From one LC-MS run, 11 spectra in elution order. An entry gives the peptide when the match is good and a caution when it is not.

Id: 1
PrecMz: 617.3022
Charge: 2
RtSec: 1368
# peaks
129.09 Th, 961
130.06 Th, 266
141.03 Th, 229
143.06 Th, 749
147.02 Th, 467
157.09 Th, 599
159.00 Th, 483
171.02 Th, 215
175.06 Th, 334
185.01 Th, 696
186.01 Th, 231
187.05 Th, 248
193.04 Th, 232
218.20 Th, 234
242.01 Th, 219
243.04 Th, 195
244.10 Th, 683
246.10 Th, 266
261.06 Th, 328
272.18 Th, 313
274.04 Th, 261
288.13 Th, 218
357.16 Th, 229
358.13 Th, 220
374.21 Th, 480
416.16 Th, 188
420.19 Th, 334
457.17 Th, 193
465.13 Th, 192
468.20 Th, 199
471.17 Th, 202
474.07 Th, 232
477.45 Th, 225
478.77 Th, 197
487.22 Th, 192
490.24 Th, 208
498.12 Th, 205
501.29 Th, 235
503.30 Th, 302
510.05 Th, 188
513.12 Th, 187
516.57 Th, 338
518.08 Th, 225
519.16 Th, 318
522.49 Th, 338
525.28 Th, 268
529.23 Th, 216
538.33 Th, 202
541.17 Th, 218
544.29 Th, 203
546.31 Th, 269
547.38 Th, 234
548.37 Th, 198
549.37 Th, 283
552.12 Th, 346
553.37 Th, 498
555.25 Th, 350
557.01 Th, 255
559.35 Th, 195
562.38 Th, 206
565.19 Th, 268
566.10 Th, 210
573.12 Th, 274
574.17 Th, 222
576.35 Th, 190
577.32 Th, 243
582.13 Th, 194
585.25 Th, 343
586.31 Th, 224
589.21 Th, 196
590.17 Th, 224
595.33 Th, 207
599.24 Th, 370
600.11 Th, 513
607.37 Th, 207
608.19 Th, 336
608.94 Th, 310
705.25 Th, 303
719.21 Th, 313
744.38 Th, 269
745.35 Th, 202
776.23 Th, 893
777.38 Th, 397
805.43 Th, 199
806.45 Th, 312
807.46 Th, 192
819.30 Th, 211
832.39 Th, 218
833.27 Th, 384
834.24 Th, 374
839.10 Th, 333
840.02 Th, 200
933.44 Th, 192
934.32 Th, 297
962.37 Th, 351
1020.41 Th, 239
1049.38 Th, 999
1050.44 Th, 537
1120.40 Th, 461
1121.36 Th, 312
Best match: IASEGAE(cam)VSDAK 50%; or IASEGAEVSD(cam)AK 10%; or IASE(cam)GAEVSDAK 10%
Localization is not certain.
Observed mass: 1232.590 Da
Matched peaks (best match):
- 129.09: y1-H2O
- 147.02: y1
- 157.09: a2
- 185.01: b2
- 218.20: y2
- 244.10: a3
- 272.18: b3
- 420.19: y4
- 519.16: y5
- 525.28: y10 2+
- 529.23: b6
- 608.19: prec-H2O 2+
- 705.25: y6
- 776.23: y7
- 777.38: y7 iso1
- 833.27: y8
- 962.37: y9
- 1049.38: y10
- 1050.44: y10 iso1
- 1120.40: y11
- 1121.36: y11 iso1

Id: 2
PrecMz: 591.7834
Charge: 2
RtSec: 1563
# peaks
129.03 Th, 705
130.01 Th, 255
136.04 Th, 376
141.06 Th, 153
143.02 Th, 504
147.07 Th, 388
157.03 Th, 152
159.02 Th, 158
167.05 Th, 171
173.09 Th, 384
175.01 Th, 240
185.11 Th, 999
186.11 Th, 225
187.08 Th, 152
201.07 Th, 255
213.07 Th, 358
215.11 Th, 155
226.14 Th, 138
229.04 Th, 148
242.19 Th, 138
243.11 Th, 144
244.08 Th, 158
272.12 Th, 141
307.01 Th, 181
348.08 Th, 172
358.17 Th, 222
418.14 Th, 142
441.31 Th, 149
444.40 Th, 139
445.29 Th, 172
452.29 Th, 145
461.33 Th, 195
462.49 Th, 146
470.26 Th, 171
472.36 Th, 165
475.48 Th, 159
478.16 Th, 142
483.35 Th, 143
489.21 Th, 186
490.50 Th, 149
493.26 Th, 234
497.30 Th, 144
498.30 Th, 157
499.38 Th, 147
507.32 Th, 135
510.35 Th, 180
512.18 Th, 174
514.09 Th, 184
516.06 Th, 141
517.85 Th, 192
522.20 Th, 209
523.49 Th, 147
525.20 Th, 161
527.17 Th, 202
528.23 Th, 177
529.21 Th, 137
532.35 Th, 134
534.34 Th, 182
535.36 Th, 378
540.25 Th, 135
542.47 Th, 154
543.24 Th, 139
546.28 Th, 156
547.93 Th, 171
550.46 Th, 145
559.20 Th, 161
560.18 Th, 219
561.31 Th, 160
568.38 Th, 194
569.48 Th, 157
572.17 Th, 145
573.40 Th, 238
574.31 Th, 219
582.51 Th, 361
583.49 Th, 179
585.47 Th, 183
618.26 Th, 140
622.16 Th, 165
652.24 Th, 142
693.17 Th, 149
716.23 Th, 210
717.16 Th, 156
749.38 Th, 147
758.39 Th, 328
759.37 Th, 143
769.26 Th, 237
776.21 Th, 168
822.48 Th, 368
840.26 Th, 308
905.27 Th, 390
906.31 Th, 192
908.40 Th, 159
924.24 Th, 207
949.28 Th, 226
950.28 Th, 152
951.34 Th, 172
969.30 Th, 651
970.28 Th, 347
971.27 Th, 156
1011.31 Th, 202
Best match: VIEAM(ox)ESVC(cam)K picked at isotope +1 99%
Calculated monoisotopic mass: 1180.5468 Da | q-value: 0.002 | Observed mass: 1181.552 Da (M+1 peak)
Matched peaks:
- 129.03: y1-H2O
- 147.07: y1
- 185.11: a2
- 213.07: b2
- 307.01: y2
- 493.26: y4
- 560.18: b5
- 582.51: prec-H2O 2+
- 622.16: y5
- 769.26: y6
- 776.21: b7
- 840.26: y7
- 951.34: y8-H2O
- 969.30: y8
- 970.28: y8 iso1

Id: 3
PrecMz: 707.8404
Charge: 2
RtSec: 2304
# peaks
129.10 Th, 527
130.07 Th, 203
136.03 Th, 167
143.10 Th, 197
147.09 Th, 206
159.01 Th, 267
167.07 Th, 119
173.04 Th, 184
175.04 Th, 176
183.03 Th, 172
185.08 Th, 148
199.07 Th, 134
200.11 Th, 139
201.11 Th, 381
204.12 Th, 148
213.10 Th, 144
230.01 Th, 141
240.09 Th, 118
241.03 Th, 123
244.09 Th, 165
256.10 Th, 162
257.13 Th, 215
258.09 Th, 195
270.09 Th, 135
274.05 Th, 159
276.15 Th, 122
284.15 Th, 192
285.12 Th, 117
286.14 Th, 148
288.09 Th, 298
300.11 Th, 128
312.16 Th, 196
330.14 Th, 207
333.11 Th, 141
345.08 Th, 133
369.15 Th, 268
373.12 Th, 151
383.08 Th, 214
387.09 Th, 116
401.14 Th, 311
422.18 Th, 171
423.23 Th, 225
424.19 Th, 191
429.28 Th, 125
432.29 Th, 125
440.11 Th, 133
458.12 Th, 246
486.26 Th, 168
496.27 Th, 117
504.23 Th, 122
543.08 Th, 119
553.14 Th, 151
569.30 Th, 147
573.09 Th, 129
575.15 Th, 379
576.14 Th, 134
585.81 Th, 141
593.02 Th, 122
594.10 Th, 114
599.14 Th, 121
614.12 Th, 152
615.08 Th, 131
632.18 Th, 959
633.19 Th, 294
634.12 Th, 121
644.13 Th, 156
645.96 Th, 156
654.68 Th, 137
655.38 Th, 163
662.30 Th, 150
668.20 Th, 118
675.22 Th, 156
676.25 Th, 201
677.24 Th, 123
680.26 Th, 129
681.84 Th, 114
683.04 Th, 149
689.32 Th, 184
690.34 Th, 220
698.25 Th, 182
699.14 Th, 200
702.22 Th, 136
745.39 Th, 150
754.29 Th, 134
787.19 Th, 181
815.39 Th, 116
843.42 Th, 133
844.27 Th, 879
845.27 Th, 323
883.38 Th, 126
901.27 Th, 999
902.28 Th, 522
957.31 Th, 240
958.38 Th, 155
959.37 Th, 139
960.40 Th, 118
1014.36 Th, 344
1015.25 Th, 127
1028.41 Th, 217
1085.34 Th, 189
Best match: LSEALGPDPSDE(cam)K 30%; or LSEALGPD(cam)PSDEK 20%; or LSEALGPDPSD(cam)EK 10%; or LSE(cam)ALGPDPSDEK 5%
Localization is not certain.
Observed mass: 1413.666 Da
Matched peaks (best match):
- 129.10: y1-H2O
- 147.09: y1
- 173.04: a2
- 183.03: b2-H2O
- 201.11: b2
- 312.16: b3-H2O
- 330.14: b3
- 333.11: y2
- 373.12: a4
- 383.08: b4-H2O
- 401.14: b4
- 486.26: a5
- 496.27: b5-H2O
- 632.18: y5
- 633.19: y5 iso1
- 668.20: b7
- 844.27: y7
- 845.27: y7 iso1
- 901.27: y8
- 902.28: y8 iso1
- 1014.36: y9
- 1015.25: y9 iso1

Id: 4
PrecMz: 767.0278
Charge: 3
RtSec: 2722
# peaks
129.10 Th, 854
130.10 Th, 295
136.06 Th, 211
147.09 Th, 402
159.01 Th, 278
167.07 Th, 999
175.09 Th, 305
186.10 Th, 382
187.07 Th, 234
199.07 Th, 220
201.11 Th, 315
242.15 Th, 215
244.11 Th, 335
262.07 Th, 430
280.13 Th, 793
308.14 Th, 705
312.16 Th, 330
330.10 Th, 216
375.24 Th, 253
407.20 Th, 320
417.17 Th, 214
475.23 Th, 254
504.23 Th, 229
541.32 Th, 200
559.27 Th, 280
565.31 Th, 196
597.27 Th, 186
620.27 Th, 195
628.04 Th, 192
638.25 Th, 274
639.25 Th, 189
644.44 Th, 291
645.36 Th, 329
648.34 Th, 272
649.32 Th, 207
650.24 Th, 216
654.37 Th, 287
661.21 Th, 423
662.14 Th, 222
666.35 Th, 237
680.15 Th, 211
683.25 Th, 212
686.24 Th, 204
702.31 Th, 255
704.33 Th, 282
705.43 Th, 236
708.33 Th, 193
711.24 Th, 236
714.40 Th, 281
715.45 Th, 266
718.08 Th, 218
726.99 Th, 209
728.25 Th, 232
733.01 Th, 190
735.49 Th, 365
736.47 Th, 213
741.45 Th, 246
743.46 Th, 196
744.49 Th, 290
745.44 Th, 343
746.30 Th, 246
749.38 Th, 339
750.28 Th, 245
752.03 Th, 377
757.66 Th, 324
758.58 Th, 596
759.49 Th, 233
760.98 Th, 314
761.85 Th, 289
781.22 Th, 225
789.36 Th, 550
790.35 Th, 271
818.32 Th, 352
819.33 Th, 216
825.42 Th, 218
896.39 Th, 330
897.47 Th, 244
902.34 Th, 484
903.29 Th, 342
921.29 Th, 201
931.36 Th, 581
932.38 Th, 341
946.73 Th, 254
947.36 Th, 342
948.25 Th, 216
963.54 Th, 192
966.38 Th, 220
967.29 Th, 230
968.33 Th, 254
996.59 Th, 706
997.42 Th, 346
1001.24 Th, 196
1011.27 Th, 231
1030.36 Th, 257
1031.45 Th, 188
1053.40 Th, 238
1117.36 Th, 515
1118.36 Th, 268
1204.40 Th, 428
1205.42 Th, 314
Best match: H(cam)LVTSADDDGDGKLNAEEIDK 70%; or (cam)-HLVTSADDDGDGKLNAEEIDK 15%
Localization is not certain.
Observed mass: 2298.062 Da
Matched peaks (best match):
- 129.10: y1-H2O
- 147.09: y1
- 167.07: a1
- 262.07: y2
- 280.13: a2
- 308.14: b2
- 375.24: y3
- 407.20: b3
- 504.23: y4
- 559.27: y10 2+
- 666.35: b6
- 686.24: y6-H2O
- 702.31: y13 2+ or y20 3+
- 704.33: y6
- 741.45: b14 2+
- 760.98: prec-H2O 3+
- 818.32: y7
- 819.33: y7 iso1
- 896.39: b8 or y17 2+
- 931.36: y8
- 932.38: y8 iso1
- 947.36: y18 2+
- 996.59: y19 2+
- 1053.40: y20 2+

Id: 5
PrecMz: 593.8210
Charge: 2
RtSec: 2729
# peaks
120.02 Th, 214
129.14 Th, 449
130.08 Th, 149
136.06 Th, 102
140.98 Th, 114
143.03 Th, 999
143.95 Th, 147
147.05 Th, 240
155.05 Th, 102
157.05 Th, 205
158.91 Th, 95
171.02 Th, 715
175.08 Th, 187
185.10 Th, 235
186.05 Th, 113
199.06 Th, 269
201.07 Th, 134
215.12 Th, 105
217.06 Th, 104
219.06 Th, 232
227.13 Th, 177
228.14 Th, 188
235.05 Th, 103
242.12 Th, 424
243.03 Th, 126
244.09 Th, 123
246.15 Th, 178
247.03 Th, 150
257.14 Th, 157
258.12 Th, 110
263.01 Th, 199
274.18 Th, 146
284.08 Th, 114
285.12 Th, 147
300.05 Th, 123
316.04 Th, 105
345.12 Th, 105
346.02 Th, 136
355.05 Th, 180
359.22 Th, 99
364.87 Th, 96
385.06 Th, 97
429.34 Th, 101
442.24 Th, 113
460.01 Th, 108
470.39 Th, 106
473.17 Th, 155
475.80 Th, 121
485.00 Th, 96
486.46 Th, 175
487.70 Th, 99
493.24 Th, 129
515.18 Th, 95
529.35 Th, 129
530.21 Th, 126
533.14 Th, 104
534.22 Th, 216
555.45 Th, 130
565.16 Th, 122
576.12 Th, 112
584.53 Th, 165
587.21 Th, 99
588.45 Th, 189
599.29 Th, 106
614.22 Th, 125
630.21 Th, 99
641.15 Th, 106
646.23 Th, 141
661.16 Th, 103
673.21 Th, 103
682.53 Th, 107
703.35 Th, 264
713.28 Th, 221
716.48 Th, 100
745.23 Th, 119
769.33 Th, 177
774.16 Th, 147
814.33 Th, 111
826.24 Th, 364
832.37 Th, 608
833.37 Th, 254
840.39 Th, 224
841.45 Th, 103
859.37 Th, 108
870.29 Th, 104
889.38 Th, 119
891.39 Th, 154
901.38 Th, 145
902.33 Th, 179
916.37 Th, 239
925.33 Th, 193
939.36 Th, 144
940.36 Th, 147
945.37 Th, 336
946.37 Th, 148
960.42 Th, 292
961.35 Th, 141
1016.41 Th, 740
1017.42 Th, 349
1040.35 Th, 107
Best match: AVALEDAD(cam)VVK 50%; or AVALED(cam)ADVVK 10%; or AVALE(cam)DADVVK 5%
Localization is not certain.
Observed mass: 1185.627 Da
Matched peaks (best match):
- 129.14: y1-H2O
- 143.03: a2
- 147.05: y1
- 171.02: b2
- 228.14: y2-H2O
- 242.12: b3
- 246.15: y2
- 345.12: y3
- 599.29: b6
- 703.35: y6
- 814.33: y7-H2O or a8
- 832.37: y7
- 833.37: y7 iso1
- 945.37: y8
- 946.37: y8 iso1
- 1016.41: y9
- 1017.42: y9 iso1

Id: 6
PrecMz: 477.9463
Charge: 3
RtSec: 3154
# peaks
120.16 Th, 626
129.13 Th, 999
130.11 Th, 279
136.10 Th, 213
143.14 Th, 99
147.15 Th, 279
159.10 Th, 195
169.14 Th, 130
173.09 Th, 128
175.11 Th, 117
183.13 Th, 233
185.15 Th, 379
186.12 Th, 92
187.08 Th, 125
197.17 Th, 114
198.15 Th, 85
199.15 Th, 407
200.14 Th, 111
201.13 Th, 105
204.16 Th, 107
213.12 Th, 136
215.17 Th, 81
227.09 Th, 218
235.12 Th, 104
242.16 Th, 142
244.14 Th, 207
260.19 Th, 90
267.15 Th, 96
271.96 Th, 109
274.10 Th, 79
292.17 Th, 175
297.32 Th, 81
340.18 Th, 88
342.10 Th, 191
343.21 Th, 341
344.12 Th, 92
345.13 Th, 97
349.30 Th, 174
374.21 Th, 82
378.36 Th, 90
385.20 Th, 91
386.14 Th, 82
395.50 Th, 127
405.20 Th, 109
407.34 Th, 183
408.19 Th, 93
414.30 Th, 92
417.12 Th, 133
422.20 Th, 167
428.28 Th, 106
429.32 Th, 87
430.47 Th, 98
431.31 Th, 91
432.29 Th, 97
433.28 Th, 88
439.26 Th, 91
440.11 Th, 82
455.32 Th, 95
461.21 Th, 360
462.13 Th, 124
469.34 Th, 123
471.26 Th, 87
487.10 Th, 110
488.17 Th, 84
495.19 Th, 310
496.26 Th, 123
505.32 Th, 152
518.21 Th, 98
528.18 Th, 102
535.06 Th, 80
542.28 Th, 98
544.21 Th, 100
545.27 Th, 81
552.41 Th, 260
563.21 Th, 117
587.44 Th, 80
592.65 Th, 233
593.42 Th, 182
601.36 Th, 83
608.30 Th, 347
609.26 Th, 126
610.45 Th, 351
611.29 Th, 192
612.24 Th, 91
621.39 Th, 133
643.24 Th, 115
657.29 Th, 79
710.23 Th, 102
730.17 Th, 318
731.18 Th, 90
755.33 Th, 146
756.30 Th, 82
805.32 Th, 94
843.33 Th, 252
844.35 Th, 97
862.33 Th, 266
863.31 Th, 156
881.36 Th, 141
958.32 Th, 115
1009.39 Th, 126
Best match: LVPLKD(cam)TISGFGK 70%
Observed mass: 1430.817 Da
Matched peaks:
- 120.16: immonium F
- 129.13: y1-H2O
- 147.15: y1
- 185.15: a2
- 204.16: y2
- 213.12: b2
- 292.17: b3-H2O
- 469.34: b8 2+
- 495.19: y5
- 496.26: y5 iso1
- 505.32: y9 2+
- 608.30: y6
- 609.26: y6 iso1
- 610.45: y11 2+
- 881.36: y8
- 1009.39: y9

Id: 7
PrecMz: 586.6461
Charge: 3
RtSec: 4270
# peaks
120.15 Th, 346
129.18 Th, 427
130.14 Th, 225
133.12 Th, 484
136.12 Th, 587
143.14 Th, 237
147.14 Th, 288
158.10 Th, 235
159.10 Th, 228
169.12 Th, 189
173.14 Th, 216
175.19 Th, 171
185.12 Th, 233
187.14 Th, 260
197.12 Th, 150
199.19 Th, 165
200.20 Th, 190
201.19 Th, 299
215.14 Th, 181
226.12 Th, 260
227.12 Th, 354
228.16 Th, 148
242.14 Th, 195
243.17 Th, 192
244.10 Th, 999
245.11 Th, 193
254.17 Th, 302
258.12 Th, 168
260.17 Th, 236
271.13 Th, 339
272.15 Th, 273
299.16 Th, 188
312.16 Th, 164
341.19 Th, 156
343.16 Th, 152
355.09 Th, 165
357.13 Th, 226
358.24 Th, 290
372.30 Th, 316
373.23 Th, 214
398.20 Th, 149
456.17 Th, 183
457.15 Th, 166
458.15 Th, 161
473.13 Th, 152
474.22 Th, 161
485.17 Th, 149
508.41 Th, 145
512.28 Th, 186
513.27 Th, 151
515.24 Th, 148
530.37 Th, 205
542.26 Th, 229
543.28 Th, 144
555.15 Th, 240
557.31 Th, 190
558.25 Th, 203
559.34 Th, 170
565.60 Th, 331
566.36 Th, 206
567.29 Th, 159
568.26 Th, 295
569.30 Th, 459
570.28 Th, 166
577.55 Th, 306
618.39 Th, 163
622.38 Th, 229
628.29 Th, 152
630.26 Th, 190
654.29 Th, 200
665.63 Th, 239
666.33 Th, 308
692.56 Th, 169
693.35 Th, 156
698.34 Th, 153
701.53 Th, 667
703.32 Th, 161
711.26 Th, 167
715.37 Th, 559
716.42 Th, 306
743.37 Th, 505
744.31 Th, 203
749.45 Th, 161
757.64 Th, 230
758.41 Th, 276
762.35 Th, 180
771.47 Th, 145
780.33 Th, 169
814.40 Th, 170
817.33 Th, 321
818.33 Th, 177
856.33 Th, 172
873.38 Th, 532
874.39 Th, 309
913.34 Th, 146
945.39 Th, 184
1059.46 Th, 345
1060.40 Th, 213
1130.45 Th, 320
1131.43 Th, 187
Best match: DQIASLANQYSH(cam)ILK 90%
Calculated monoisotopic mass: 1756.9108 Da | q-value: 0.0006 | Observed mass: 1756.916 Da
Matched peaks:
- 136.12: immonium Y
- 147.14: y1
- 242.14: y2-H2O
- 244.10: b2
- 260.17: y2
- 357.13: b3
- 473.13: y7 2+
- 515.24: b5
- 530.37: y8 2+
- 565.60: y9 2+
- 622.38: y10 2+
- 628.29: b6
- 654.29: y5
- 666.33: y11 2+
- 701.53: y12 2+
- 817.33: y6
- 818.33: y6 iso1
- 945.39: y7
- 1059.46: y8
- 1060.40: y8 iso1
- 1130.45: y9
- 1131.43: y9 iso1

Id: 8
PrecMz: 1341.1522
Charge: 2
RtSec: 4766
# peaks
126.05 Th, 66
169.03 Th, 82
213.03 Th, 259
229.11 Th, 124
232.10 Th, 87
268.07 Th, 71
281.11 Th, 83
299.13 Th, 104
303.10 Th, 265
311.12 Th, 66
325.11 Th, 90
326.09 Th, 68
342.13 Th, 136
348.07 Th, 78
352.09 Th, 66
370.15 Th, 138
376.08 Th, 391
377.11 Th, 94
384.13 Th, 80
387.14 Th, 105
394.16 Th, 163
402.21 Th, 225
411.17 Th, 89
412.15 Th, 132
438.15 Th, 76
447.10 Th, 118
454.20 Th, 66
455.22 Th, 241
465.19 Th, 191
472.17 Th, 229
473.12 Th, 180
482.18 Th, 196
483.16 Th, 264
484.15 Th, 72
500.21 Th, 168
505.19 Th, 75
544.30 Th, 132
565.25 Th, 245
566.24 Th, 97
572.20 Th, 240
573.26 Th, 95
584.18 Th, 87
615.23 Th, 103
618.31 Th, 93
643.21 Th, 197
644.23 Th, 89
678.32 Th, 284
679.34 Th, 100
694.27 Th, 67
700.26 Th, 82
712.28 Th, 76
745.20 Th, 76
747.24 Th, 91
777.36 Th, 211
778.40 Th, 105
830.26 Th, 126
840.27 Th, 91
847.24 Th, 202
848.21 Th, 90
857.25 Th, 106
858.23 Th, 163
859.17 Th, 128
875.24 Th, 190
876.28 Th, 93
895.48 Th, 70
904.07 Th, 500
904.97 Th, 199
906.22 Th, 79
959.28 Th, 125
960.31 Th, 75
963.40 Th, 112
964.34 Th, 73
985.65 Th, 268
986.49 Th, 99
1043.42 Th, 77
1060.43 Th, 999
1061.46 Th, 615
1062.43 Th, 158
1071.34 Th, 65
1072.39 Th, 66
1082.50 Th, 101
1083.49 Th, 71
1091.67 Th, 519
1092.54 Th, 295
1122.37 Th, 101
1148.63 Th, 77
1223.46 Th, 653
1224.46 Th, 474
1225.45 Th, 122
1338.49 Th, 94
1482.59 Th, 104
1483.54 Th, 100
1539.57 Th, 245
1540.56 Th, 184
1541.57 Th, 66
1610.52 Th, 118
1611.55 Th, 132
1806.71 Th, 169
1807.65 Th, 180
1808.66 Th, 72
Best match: not identified
Observed mass: 2680.290 Da

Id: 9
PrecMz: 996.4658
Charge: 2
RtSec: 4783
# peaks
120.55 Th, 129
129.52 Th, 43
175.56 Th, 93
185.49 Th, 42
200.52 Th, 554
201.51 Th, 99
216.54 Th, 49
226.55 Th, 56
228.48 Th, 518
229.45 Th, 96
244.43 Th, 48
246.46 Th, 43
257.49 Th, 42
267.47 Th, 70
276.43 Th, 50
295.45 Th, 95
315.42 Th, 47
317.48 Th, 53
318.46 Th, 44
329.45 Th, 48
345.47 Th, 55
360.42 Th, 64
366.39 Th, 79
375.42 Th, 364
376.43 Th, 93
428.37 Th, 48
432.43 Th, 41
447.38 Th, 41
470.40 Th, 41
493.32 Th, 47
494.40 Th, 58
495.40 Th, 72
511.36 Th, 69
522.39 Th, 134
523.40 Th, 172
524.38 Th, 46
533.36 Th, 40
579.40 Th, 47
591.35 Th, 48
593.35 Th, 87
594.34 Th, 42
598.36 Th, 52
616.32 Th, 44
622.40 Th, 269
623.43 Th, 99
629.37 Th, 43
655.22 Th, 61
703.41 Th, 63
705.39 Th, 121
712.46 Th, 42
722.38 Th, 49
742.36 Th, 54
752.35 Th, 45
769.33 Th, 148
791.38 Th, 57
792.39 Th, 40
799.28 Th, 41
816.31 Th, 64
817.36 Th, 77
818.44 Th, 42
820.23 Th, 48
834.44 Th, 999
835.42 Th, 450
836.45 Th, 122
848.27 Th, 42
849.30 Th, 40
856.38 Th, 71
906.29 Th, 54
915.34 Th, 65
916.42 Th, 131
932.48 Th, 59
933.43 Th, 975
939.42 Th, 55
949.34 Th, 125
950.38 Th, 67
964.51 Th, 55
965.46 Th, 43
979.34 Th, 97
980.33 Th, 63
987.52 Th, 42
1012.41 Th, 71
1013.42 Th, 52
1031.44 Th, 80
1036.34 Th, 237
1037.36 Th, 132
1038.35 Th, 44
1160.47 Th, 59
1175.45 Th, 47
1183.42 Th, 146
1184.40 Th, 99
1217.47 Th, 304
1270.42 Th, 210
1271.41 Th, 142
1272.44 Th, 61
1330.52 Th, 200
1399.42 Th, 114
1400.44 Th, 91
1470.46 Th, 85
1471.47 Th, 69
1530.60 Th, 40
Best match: (cam)-AVFFAESFSDPDVYNAR 85%
Calculated monoisotopic mass: 1990.9061 Da | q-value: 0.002 | Observed mass: 1990.917 Da
Matched peaks:
- 360.42: y3
- 375.42: b3
- 376.43: b3 iso1
- 494.40: a4
- 522.39: b4
- 523.40: y4
- 524.38: y4 iso1
- 593.35: b5
- 594.34: b5 iso1
- 622.40: y5
- 623.43: y5 iso1
- 705.39: b6-NH3
- 722.38: b6
- 791.38: b7-H2O
- 817.36: y7-NH3
- 818.44: y7-NH3 iso1
- 834.44: y7
- 835.42: y7 iso1
- 949.34: y8
- 950.38: y8 iso1
- 987.52: prec-H2O 2+
- 1036.34: y9
- 1037.36: y9 iso1
- 1183.42: y10
- 1184.40: y10 iso1
- 1270.42: y11
- 1271.41: y11 iso1
- 1399.42: y12
- 1400.44: y12 iso1
- 1470.46: y13
- 1471.47: y13 iso1

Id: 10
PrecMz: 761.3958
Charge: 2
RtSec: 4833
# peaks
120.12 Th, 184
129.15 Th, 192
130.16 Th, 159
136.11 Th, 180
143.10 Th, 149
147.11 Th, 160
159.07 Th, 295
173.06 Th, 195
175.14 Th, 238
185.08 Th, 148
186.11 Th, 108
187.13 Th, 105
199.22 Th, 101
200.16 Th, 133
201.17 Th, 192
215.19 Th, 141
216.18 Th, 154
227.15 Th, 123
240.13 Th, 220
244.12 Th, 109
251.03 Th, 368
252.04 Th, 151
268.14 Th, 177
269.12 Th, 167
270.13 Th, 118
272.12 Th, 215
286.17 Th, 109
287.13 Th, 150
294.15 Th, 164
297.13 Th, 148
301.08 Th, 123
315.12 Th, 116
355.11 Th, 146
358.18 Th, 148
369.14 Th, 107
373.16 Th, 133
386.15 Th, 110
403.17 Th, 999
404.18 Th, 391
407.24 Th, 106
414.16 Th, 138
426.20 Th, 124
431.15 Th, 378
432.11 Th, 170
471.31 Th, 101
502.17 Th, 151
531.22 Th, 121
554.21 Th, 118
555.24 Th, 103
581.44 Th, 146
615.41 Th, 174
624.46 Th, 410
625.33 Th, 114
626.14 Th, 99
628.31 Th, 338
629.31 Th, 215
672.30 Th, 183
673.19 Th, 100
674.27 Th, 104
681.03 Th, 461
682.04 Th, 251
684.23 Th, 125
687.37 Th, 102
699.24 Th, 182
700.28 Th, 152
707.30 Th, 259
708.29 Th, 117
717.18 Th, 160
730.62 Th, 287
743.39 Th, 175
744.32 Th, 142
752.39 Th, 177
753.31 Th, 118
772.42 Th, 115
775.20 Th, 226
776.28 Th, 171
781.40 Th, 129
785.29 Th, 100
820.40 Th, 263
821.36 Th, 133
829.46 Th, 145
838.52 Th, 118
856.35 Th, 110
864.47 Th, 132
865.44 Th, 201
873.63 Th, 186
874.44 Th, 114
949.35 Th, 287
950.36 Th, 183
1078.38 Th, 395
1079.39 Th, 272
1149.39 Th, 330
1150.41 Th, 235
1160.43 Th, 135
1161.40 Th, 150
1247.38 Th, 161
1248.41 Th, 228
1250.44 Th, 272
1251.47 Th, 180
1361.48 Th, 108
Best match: TGLTAEEID(cam)QLFK 75%
Observed mass: 1520.777 Da
Matched peaks:
- 120.12: immonium F
- 147.11: y1
- 159.07: b2
- 244.12: a3
- 272.12: b3
- 294.15: y2
- 355.11: b4-H2O
- 373.16: b4
- 407.24: y3
- 426.20: b5-H2O
- 684.23: b7-H2O
- 707.30: y5
- 708.29: y5 iso1
- 752.39: prec-H2O 2+
- 820.40: y6
- 821.36: y6 iso1
- 949.35: y7
- 950.36: y7 iso1
- 1078.38: y8
- 1079.39: y8 iso1
- 1149.39: y9
- 1150.41: y9 iso1
- 1250.44: y10
- 1251.47: y10 iso1

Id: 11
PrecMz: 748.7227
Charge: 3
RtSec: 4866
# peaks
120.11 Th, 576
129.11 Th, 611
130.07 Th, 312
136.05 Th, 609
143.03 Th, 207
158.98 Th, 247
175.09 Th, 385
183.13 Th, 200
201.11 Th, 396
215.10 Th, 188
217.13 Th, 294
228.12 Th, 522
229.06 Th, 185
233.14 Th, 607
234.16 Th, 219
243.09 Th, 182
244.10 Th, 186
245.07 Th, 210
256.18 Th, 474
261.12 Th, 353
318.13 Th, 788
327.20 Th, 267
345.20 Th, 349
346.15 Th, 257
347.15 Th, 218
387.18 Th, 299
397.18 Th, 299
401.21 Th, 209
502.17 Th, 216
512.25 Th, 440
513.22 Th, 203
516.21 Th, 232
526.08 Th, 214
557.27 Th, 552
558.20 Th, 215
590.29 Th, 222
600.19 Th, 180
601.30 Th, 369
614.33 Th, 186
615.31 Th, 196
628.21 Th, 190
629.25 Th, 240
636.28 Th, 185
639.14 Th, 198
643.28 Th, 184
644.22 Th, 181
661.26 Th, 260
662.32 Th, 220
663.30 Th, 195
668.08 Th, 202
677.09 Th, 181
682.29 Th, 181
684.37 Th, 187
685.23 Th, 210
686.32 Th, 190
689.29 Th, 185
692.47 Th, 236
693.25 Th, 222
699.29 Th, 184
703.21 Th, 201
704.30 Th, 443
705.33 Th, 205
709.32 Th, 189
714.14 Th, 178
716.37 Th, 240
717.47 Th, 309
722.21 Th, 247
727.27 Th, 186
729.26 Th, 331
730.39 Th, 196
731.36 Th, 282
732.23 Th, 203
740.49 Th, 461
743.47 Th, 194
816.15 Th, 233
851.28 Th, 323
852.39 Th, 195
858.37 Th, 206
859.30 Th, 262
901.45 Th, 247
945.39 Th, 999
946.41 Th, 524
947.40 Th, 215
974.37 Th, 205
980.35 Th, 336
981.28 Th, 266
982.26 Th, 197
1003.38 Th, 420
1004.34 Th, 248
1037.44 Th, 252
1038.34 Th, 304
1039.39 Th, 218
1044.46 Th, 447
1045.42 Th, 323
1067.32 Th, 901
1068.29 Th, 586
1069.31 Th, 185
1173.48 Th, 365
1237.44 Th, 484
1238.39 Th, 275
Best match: (cam)-VVAGQPLADEYVSENLDLVR 70%
Observed mass: 2243.146 Da
Matched peaks:
- 129.11: a1
- 136.05: immonium Y
- 175.09: y1
- 228.12: a2
- 256.18: b2
- 327.20: b3
- 387.18: y3
- 502.17: y4
- 512.25: b5
- 513.22: b5 iso1
- 615.31: y5
- 729.26: y6
- 730.39: y6 iso1
- 858.37: y7
- 945.39: y8
- 946.41: y8 iso1
- 1037.44: b10
- 1044.46: y9 or y19 2+

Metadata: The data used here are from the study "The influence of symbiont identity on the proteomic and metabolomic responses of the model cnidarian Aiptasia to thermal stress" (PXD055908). Sample origin: Exaiptasia diaphana. Recorded for this sample: material: host tissue fraction (symbionts removed). The peptides result from digestion with trypsin. The measurements used Orbitrap Fusion Lumos as the mass spectrometer and HCD for fragmentation. Expect fragment mass errors of up to 0.5 m/z.